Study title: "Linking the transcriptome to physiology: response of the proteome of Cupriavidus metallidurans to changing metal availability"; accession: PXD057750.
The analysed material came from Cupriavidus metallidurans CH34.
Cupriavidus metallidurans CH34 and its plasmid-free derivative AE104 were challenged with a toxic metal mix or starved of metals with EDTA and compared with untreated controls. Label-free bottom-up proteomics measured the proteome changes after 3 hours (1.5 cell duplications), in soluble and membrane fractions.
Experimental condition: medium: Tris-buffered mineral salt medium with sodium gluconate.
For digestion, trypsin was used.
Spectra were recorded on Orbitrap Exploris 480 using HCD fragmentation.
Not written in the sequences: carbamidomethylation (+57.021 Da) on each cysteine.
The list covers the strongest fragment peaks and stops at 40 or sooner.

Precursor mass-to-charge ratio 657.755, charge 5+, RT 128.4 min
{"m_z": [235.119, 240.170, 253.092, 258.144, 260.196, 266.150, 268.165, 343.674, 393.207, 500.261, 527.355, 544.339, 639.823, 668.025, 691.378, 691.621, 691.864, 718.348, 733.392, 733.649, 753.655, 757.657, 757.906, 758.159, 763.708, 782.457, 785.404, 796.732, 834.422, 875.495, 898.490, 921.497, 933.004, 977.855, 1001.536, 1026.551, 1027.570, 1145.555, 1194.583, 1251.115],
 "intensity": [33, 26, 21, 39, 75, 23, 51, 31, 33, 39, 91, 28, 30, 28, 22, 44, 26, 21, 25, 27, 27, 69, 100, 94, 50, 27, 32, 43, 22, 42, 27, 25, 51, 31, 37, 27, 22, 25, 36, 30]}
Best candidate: TGVPPAPHWVIQHDADVDRLPDEVLPGILK
Confidence in the match: 90%
Modified residues: none
Molecular formula: C150H234N40O43
Matched intensity: 35%
Source protein: N5-carboxyaminoimidazole ribonucleotide synthase (purK, Q1LR34)
Protein positions: 147-176
Neutral mass: 3283.739 Da
Fragment matches: 527.355 [y5], 260.196 [y2], 268.165 [internal-LPG], 933.004 [y17++], 875.495 [y16++], 500.261 [internal-PPAPH], 258.144 [b3], 1001.536 [y18++], 668.025 [y18+++], 782.457 [y14++], 921.497 [y24+++], 266.150 [internal-PPA]